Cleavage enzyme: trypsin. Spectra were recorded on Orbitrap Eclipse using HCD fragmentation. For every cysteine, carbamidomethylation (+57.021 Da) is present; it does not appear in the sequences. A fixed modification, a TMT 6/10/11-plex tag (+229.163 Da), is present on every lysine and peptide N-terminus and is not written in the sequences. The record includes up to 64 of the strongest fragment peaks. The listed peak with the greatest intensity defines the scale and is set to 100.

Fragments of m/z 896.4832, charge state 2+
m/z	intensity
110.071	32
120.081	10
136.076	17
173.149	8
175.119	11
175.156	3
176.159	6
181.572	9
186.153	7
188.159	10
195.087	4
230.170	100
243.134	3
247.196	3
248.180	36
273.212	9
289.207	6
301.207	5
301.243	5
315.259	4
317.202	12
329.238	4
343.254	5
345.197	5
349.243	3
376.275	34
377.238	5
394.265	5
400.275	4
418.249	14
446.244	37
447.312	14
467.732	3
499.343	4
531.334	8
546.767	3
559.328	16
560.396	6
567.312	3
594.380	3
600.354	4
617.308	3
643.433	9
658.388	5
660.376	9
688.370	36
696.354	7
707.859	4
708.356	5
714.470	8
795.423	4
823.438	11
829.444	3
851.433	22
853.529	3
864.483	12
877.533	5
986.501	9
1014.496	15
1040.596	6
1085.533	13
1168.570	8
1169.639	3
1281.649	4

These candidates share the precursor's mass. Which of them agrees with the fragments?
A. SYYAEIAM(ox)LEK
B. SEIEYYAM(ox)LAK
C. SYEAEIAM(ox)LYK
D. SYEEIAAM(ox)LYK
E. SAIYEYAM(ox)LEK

Final answer: B, SEIEYYAM(ox)LAK. b and y ions matched to peaks: 2 for A, 10 for B, 2 for C, 3 for D and 2 for E.

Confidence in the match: 99%
Fragment matches:
imm Y: 136.08
cleaved tag: 230.17
a1+: 289.21
b1+: 317.20
y1+: 376.28
a2+: 418.25
b2+: 446.24
y2+: 447.31
a3+: 531.33
b3+: 559.33
y3+: 560.40
y4-CH4SO+: 643.43
a4+: 660.38
b4+: 688.37
y5-CH4SO+: 714.47
a5+: 823.44
b5+: 851.43
parent-CH4SO++: 864.48
y6-CH4SO+: 877.53
a6+: 986.50
b6+: 1014.50
y7-CH4SO+: 1040.60
b7+: 1085.53
b8-CH4SO+: 1168.57
y8-CH4SO+: 1169.64
b9-CH4SO+: 1281.65